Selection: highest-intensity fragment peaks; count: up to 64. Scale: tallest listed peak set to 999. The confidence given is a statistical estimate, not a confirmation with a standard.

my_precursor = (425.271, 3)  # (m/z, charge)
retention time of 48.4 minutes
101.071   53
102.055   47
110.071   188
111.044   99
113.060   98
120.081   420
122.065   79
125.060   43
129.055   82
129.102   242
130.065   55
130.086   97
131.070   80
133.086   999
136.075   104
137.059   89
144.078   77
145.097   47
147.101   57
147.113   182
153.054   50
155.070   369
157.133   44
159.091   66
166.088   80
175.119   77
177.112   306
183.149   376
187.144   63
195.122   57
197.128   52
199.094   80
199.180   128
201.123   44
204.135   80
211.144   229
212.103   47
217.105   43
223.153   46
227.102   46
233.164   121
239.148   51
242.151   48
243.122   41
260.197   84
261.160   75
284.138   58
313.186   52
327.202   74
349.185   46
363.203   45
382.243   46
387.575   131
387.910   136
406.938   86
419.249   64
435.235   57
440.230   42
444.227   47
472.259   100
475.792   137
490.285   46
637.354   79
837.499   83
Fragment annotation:
y1	147.113
y2	204.135
y8	837.499
y8++	419.249
y9++	475.792
y11+++	387.575
b2	211.144
y1-H2O	129.102
y1-NH3	130.086
a2	183.149
Imm-H	110.071
y11+++ isotope	387.910
Peptide call: LPIIGNIHLVGK
Posterior probability: 90%
Chemical formula: C60H104N16O14 | Monoisotopic mass: 1272.7918 Da | Intensity explained: 27% | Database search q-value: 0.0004 | Measured neutral mass: 1272.791 Da

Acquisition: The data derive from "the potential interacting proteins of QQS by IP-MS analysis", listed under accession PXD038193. The biological source of the sample is Arabidopsis thaliana. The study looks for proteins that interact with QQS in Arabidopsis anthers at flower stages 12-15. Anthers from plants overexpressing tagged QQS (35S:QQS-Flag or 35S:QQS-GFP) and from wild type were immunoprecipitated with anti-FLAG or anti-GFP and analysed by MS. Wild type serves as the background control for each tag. Experimental condition: material: anthers; time: flower stage 12-15; genotype: wild type; extract: anti-FLAG immunoprecipitation. The peptides come from proteins digested with trypsin. Instrument: LTQ (fragmentation by HCD).